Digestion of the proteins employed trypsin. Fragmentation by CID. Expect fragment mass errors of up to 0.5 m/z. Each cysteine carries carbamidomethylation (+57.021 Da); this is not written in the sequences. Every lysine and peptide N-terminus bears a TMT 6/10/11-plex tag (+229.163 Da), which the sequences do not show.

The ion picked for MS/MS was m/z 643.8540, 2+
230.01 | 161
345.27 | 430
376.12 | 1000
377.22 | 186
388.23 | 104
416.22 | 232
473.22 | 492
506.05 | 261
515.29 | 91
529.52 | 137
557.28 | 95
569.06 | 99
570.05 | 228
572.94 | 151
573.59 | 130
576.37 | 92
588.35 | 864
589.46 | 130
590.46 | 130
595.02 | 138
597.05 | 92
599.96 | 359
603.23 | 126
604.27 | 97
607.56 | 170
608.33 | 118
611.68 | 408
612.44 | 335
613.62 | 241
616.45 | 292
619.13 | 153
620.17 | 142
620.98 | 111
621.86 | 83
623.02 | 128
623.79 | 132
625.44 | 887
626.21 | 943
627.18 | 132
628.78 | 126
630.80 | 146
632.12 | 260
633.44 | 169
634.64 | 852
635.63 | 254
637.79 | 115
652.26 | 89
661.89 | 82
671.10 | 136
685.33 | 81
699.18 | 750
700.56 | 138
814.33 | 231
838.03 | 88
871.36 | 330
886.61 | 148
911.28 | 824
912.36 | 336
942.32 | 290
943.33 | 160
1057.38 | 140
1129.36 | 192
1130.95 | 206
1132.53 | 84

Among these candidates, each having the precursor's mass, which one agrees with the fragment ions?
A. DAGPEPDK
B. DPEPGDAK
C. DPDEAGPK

A fits best. A count of matched b and y ions gives 11 for A, 5 for B and 7 for C.

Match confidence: 0.98
Peak identities: b1 (345.27), y1 (376.12), y1 M+1 (377.22), a2 (388.23), b2 (416.22), b3 (473.22), y3 (588.35), y3 M+1 (589.46), prec-H2O 2+ (634.64), b5 (699.18), y5 (814.33), y6 (871.36), b7 (911.28), b7 M+1 (912.36), y7 (942.32), y7 M+1 (943.33)